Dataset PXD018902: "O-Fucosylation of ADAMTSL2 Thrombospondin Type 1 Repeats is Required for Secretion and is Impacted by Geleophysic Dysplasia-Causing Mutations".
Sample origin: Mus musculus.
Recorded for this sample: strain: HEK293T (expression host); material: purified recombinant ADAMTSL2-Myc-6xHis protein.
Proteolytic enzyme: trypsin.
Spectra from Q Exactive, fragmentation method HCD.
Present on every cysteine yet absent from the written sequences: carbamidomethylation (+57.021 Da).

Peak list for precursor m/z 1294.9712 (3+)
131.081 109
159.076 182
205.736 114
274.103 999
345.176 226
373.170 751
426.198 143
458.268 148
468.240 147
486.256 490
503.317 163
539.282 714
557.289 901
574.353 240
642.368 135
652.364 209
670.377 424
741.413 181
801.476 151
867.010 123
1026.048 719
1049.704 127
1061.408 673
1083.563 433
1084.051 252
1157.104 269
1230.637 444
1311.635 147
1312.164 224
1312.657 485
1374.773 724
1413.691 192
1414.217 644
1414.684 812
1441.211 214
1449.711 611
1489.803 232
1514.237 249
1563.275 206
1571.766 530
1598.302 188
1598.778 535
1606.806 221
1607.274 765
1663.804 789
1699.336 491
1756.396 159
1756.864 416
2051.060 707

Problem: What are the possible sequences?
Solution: {"SADVLALADEAGFYFFN[Deamidated]GNYKVDSPKNFNIAGTVVK": "confident"}

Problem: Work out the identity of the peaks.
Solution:
503.317  y5
574.353  y6
801.476  y8
1374.773  y13
1489.803  y14
2051.060  y19
1026.048  y19++
1083.563  y20++
1157.104  y21++
1230.637  y22++
1312.164  y23++
1414.217  y25++
1449.711  y26++
1514.237  y27++
1571.766  y28++
1607.274  y29++
1663.804  y30++
1699.336  y31++
159.076  b2
274.103  b3
373.170  b4
486.256  b5
557.289  b6
670.377  b7
741.413  b8
1598.778  b29++
1441.211  y26-NH3++
1563.275  y28-NH3++
1598.302  y29-H2O++
468.240  b5-H2O
539.282  b6-H2O
652.364  b7-H2O
131.081  a2
345.176  a4
1312.657  y23++ isotope

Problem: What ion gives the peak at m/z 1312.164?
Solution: The ion at m/z 1312.164 is y23++, corresponding to the last 23 residues (YFFNGNYKVDSPKNFNIAGTVVK), charge 2+.

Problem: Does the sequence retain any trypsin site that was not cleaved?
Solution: 2 skipped, after K21 and K26.